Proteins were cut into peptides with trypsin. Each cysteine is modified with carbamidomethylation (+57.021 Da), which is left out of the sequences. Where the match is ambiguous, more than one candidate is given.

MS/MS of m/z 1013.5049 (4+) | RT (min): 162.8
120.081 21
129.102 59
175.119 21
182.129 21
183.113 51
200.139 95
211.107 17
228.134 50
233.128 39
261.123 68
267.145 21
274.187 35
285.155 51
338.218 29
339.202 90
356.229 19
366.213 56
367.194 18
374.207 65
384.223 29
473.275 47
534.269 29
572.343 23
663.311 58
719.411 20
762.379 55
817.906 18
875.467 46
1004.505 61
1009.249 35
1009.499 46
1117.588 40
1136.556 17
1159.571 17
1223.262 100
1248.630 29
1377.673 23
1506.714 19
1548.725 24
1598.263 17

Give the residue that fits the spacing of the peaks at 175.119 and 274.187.
The peaks are 99.068 apart, matching valine (V) with residue mass 99.068.

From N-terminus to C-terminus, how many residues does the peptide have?
Number of residues: 34.

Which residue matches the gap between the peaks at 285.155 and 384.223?
They sit 99.068 apart, and that matches valine (V) (residue mass 99.068).

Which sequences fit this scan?
1) QVGVPYIVVFLNKEDQLDDEDKEEMLELVEMEVR (99%)

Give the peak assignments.
120.081 imm F, 175.119 y1, 200.139 a2, 211.107 b2-NH3, 228.134 b2, 233.128 int. PY-CO, 261.123 int. PY, 267.145 b3-H2O, 274.187 y2, 285.155 b3, 356.229 a4, 366.213 b4-H2O, 367.194 b4-NH3, 374.207 int. PYI, 384.223 b4, 473.275 int. VPYI, 534.269 y4, 572.343 int. PYIVV, 663.311 y5, 719.411 int. PYIVVF, 762.379 y6, 817.906 y13 2+, 875.467 y7, 1004.505 y8, 1009.249 precursor-NH3 4+, 1009.499 precursor-NH3 4+ M+1, 1117.588 y9, 1136.556 y28 3+, 1223.262 y30 3+, 1248.630 y10, 1377.673 y11, 1506.714 y12, 1548.725 y25 2+, 1598.263 y26 2+

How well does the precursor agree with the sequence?
theoretical_mz=1013.5036; error=+1.3 ppm.

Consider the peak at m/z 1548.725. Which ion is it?
You are looking at y25 2+ at m/z 1548.725, which corresponds to the last 25 residues (FLNKEDQLDDEDKEEMLELVEMEVR), charge 2+.

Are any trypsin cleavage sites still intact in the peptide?
2, on the C-terminal side of K13 and K22.